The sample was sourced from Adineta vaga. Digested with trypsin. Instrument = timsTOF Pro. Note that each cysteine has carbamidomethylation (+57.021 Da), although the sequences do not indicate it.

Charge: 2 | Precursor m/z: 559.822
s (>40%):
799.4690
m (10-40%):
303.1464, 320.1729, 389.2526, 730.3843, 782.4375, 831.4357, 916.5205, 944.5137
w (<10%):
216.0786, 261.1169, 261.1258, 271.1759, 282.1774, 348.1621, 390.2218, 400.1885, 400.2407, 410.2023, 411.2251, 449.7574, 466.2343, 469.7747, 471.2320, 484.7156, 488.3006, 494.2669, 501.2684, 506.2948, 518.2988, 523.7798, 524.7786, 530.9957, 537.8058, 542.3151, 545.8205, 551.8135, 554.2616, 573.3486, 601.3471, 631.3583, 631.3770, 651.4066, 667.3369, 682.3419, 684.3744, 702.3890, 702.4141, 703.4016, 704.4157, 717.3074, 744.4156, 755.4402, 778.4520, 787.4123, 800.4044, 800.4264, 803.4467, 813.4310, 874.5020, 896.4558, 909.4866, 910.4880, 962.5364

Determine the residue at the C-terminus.
The residue is arginine (R).

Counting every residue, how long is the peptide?
The peptide is 9 residues long.

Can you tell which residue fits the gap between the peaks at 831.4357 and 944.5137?
The residue matching the gap of 113.0780 is leucine or isoleucine (L/I), residue mass 113.0841.

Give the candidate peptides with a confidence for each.
YRPALETLR
ID confidence: confident, 99%
Other contenders: none

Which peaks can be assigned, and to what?
271.1759: y2-NH3, 303.1464: b2-NH3, 320.1729: b2, 389.2526: y3, 400.2407: y7^2, 411.2251: int(PALE), 469.7747: y8-NH3^2, 471.2320: b4-NH3, 501.2684: y4-NH3, 518.2988: y4, 573.3486: a5, 601.3471: b5, 631.3770: y5, 702.4141: y6, 730.3843: b6, 782.4375: y7-NH3, 799.4690: y7, 803.4467: a7, 813.4310: b7-H2O, 831.4357: b7, 944.5137: b8